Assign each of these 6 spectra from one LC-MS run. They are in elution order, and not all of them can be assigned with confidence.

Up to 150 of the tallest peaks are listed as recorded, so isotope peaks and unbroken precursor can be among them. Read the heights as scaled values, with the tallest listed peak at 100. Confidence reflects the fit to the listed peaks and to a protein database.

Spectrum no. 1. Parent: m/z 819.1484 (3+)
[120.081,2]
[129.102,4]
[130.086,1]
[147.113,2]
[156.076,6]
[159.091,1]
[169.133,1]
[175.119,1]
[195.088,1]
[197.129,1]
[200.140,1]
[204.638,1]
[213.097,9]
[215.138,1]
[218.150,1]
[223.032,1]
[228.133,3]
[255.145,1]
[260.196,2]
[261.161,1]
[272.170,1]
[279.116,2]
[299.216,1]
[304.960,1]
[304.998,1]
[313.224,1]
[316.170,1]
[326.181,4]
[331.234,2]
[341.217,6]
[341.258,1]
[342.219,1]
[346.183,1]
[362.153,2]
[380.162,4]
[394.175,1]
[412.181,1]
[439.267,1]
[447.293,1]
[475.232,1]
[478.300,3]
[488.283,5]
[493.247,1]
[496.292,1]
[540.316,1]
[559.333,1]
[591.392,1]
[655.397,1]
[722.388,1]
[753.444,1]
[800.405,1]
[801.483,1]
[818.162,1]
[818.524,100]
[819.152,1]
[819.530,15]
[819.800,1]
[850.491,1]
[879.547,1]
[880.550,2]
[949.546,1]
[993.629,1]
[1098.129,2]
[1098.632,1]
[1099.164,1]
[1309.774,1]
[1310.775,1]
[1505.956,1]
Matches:
- RIPEPEKVPVPTVVRPSALELK isolated at M+1 [0.90]
Modified residues: none; Share of listed intensity explained: 9%; Species: Mus musculus
Ions assigned:
ion	m/z
y1-H2O	129.10
y1	147.11
y2	260.20
b20^2	1098.13
y1-NH3	130.09
y12	1309.77
b6	722.39
b8	949.55
b3-H2O^2	175.12
y12^2	655.40
y12 M+1	1310.78
y14^2	753.44
b7	850.49
b20^2 M+1	1098.63
b4	496.29

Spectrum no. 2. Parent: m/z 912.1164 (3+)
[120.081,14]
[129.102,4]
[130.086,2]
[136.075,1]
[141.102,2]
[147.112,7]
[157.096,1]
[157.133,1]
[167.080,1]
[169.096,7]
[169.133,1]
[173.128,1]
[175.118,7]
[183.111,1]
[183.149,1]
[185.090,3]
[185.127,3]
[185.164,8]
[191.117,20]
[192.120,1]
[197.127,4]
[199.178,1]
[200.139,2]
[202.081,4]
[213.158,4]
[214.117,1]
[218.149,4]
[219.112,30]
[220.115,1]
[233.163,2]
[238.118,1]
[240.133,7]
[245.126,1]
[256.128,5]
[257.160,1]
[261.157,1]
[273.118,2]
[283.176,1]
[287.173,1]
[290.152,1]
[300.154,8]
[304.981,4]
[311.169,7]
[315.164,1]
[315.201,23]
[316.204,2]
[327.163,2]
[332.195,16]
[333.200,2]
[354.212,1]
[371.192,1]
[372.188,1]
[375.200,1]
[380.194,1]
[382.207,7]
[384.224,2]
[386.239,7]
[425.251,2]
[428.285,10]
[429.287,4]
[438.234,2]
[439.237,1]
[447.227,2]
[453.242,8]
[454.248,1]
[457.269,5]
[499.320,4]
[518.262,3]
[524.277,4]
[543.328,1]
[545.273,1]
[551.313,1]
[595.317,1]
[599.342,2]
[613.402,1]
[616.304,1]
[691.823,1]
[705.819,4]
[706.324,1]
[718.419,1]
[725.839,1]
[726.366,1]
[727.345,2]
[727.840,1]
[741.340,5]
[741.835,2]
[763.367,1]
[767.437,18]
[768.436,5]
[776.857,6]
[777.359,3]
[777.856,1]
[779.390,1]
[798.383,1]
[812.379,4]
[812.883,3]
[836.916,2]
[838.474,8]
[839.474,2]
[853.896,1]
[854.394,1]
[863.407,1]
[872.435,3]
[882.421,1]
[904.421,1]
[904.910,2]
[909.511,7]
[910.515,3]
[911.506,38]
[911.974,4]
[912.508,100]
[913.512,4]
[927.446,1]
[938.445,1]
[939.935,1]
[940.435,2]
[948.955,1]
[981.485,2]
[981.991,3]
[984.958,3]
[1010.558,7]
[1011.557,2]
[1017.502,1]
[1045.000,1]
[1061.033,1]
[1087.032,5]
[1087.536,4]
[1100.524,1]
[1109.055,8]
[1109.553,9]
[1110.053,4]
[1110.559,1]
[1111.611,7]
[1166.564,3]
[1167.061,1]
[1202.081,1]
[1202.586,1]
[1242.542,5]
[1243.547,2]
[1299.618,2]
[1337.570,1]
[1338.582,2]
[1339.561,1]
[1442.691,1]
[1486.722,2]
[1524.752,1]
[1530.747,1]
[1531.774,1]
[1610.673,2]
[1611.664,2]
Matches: unassigned

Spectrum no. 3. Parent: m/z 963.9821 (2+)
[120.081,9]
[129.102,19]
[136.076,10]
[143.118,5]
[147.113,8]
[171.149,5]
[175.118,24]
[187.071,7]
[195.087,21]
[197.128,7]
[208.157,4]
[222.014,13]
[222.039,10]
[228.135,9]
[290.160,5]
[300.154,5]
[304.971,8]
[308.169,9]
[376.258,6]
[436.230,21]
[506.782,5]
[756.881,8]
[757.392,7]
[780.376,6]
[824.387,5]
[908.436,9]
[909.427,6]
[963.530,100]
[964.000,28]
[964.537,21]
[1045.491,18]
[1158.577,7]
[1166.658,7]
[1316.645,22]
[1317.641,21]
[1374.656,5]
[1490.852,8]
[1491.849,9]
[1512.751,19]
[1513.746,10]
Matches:
- GEINPVSALHQFAQMQR isolated at M+1 [0.99]
Modified residues: none; Share of listed intensity explained: 31%; Species: Mus musculus
Ions assigned:
ion	m/z
y1	175.12
y11	1316.65
y11 M+1	1317.64
y13	1512.75
y8	1045.49
y13 M+1	1513.75
y7	908.44
imm(F)	120.08
y13^2	756.88
b2	187.07
y9	1158.58
y6	780.38
b3	300.15

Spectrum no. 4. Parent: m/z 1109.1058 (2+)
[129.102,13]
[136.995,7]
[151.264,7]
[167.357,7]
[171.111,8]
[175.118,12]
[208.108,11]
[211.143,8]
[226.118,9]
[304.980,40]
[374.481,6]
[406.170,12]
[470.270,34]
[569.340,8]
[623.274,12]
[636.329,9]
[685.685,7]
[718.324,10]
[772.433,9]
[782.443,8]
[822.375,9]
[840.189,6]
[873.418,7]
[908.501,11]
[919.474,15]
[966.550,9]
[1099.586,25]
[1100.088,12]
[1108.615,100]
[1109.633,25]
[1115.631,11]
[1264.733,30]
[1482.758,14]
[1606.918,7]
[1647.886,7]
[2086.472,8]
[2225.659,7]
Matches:
- QPGSAQAQALGLAQLAAAVPTPR isolated at M+1 [0.90]
Modified residues: none; Share of listed intensity explained: 46%; Species: Mus musculus
Ions assigned:
ion	m/z
precursor^2	1108.62
y4	470.27
y13	1264.73
b7-NH3	623.27
y1	175.12
b2-H2O	208.11
b9-NH3	822.38
b2	226.12
y5	569.34
y8	782.44
internal LG	171.11
b18	1647.89

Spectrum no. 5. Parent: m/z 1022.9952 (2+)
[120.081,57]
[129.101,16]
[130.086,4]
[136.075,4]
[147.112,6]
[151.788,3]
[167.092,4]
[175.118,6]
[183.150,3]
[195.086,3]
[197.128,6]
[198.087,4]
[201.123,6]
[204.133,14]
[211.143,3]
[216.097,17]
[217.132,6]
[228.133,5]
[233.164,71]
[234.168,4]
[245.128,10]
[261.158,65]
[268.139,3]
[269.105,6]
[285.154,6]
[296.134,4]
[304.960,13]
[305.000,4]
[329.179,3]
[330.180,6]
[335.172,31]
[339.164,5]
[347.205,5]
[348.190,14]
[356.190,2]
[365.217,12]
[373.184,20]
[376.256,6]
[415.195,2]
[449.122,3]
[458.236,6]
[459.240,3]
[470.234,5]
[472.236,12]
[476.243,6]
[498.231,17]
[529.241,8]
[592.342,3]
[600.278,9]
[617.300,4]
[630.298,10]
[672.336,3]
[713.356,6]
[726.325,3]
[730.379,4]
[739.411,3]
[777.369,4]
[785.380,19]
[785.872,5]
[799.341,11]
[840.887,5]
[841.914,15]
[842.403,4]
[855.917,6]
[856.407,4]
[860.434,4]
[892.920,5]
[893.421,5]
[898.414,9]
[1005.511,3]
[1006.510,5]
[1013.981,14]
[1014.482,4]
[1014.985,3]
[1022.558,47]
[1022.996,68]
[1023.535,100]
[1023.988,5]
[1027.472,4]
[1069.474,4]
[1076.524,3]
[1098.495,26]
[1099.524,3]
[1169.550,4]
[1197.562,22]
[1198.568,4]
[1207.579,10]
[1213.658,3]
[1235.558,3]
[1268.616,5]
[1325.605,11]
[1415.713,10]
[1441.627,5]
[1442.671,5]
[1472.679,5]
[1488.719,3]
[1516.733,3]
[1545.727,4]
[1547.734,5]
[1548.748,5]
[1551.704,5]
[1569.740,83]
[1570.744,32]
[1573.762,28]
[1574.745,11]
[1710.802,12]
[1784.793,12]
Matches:
- FLSQPFQVAEVFTGHMGK with a sodium ion in place of a proton (+21.982 Da); the site is not settled [0.90]
Species: Mus musculus
Ions assigned:
ion	m/z
y14	1569.74
a2	233.16
precursor^2	1023.00
b2	261.16
imm(F)	120.08
y14 M+1	1570.74
y3	335.17
b14	1573.76
y10	1098.50
y11	1197.56
internal QPF	373.18
y14^2	785.38
internal SQ	216.10
y1-H2O	129.10
precursor-H2O^2	1013.98
b3	348.19
y2	204.13
y4	472.24
b15	1710.80
y12	1325.61
internal PF	245.13
y6	630.30
b12	1415.71
internal HM	269.11
b4-H2O	458.24
y1	147.11
internal PF-CO	217.13
b15^2	855.92
b3-H2O	330.18
internal LS	201.12
b4	476.24
b11	1268.62
internal QV	228.13
y13	1472.68
y15-NH3^2	840.89
y16^2 M+1	893.42
y16^2	892.92
y14-H2O	1551.70
b10	1169.55
internal TGH	296.13
a2 M+1	234.17
y1-NH3	130.09
internal SQ-H2O	198.09
y7	777.37
y11 M+1	1198.57
y9	1027.47
internal GH-CO	167.09
precursor-H2O^2 M+1	1014.48
internal GH	195.09
precursor-H2O^2 M+2	1014.99
b13	1516.73
b4-H2O M+1	459.24
internal LSQ	329.18

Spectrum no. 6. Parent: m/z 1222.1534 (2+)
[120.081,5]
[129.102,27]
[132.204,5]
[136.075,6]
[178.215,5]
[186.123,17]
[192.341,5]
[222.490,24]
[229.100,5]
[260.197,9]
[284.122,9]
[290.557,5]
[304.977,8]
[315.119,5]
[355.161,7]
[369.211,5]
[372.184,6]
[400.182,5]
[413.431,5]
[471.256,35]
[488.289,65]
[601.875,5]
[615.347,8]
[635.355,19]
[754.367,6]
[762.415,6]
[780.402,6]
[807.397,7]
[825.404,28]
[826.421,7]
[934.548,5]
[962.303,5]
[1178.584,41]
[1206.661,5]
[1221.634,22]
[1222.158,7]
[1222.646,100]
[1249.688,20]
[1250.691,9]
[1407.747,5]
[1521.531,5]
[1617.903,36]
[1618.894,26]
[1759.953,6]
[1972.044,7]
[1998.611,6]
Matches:
- VGKGEPDAAPLSAPAFSLVFPMLK isolated at M+1 [0.90]
Modified residues: none; Share of listed intensity explained: 56%; Species: Mus musculus
Ions assigned:
ion	m/z
y4	488.29
y15	1617.90
b5	471.26
b9	825.40
a2	129.10
y15 M+1	1618.89
y11	1249.69
y5	635.36
internal GK	186.12
internal GEP	284.12
y11 M+1	1250.69
y2	260.20
internal PAFSLV	615.35
y19	1972.04
b9-H2O	807.40
internal PDAA	355.16
y17	1759.95
internal GKGE	372.18
b8	754.37
y13	1407.75
internal APLS	369.21
internal PM	229.10
y8	934.55
imm(F)	120.08

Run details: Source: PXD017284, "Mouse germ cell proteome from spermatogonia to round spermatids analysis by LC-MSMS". The sample material stems from Mus musculus. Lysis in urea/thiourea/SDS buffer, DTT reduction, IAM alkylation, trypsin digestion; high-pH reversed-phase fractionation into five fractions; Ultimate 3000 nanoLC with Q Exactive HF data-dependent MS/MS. Sample details: material: male germ cells; fraction: fraction 5. Proteins were digested with trypsin. The fragmentation method was HCD, and the measurements were made on Q Exactive HF.